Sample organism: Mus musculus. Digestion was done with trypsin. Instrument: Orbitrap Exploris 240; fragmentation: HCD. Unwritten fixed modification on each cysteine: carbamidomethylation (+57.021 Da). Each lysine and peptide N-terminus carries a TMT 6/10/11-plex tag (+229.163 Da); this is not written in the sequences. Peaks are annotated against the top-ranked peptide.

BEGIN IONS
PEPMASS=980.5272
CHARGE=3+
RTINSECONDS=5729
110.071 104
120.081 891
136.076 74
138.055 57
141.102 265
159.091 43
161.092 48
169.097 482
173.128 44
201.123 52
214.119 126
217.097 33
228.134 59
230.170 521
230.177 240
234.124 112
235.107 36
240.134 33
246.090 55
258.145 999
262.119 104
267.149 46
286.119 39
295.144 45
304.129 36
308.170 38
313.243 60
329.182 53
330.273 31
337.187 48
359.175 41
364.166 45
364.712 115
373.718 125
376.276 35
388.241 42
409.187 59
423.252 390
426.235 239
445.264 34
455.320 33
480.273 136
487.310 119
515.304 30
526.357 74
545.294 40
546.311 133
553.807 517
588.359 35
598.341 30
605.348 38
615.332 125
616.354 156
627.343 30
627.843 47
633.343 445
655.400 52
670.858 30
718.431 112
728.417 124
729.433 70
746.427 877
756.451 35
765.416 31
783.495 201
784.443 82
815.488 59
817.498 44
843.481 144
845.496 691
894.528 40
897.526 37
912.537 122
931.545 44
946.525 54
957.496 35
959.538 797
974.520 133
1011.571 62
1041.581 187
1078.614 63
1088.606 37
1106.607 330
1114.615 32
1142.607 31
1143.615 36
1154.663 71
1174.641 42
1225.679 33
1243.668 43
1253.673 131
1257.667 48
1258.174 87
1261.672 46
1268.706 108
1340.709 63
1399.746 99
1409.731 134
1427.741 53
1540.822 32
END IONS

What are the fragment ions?
120.081 is imm. F, 141.102 is int. PA-28, 161.092 is y2, 169.097 is int. PA, 173.128 is int. SL-28, 201.123 is int. SL, 214.119 is int. VN, 217.097 is int. FS-18, 228.134 is int. NL, 230.170 is cleaved tag, 234.124 is int. NF-28, 235.107 is int. FS, 240.134 is y3-18, 246.090 is int. MN, 258.145 is y3, 262.119 is int. NF, 267.149 is int. FF-28, 295.144 is int. FF, 329.182 is y4, 337.187 is int. PAPA, 359.175 is int. LMN, 388.241 is b2, 409.187 is int. NFF, 426.235 is y5, 445.264 is b3, 455.320 is int. KP, 487.310 is int. EK, 526.357 is int. KPA, 546.311 is b4, 598.341 is int. EEK-18, 605.348 is a5, 615.332 is b5-18, 616.354 is int. EEK, 633.343 is b5, 655.400 is int. EKPA, 718.431 is a6, 728.417 is b6-18, 729.433 is int. LEEK, 746.427 is b6, 783.495 is y6, 817.498 is a7, 845.496 is b7, 894.528 is y7-18, 912.537 is y7, 931.545 is a8, 959.538 is b8, 974.520 is parent-18^3+, 1041.581 is y8, 1078.614 is a9, 1088.606 is b9-18, 1106.607 is b9, 1154.663 is y9, 1225.679 is a10, 1253.673 is b10, 1257.667 is b19^2+, 1258.174 is b19^2+ isotope, 1268.706 is y10, 1340.709 is b11, 1399.746 is y11, 1409.731 is b12-18, 1427.741 is b12, 1540.822 is b13

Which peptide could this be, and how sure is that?
SAGTSLVNFFSSLMNLEEKPAPAA [firm, 99%]

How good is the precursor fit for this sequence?
Error in ppm: +2.8 (calculated m/z 980.5245).

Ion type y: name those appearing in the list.
y2, y3, y4, y5, y6, y7, y8, y9, y10 and y11.

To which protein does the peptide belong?
Apolipoprotein A-II (Apoa2, P09813), residues 78 to 101.

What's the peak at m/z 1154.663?
m/z 1154.663 corresponds to y9, i.e. the last 9 residues (LEEKPAPAA), charge 1+.